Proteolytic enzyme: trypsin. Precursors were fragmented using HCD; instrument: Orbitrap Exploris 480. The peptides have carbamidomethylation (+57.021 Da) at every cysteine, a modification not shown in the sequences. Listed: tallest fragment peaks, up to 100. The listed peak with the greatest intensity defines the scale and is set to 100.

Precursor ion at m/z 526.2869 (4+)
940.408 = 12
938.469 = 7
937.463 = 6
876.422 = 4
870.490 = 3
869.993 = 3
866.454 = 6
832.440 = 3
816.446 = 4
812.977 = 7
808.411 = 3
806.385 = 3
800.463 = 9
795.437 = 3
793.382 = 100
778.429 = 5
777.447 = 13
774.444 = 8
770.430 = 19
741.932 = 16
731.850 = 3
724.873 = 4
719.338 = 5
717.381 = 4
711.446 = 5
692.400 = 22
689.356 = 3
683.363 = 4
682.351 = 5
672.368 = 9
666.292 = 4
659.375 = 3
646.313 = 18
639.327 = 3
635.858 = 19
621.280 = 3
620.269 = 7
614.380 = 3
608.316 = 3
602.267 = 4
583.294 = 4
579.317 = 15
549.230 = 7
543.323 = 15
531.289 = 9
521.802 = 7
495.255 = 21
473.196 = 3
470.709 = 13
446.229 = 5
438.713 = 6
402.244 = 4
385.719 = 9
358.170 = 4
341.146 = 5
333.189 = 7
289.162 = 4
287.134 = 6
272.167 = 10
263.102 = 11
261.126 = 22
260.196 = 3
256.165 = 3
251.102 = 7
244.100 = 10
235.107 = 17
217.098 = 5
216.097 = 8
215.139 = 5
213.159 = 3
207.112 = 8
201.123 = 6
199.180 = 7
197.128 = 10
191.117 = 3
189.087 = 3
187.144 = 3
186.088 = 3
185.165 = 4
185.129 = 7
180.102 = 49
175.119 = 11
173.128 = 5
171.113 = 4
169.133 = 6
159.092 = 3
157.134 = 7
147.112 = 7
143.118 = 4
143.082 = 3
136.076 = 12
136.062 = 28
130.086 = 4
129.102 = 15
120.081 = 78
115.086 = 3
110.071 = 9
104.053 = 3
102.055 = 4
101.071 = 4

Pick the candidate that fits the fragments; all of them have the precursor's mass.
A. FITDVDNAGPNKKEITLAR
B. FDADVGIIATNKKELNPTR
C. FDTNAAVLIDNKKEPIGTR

Best fit: C

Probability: 99%
Peak labels:
102.06  imm E
120.08  imm F
175.12  y_1
235.11  a_2
263.10  b_2
272.17  y_5^2
287.13  int. TNA
333.19  y_3
358.17  int. DNK
521.80  y_9^2
543.32  y_5
549.23  b_5
579.32  y_10^2
620.27  b_6
635.86  y_11^2
672.37  y_6
692.40  y_12^2
719.34  b_7
741.93  y_13^2
777.45  y_14^2
800.46  y_7
812.98  y_15^2
869.99  y_16^2
870.49  y_16^2 13C
Looks chimeric with: LM(ox)FDELNR, 2+, precursor 527.25. Ions: b_2 261.13, y_2 289.16, y_3 402.24, y_4 531.29, y_5 646.31, y_6 793.38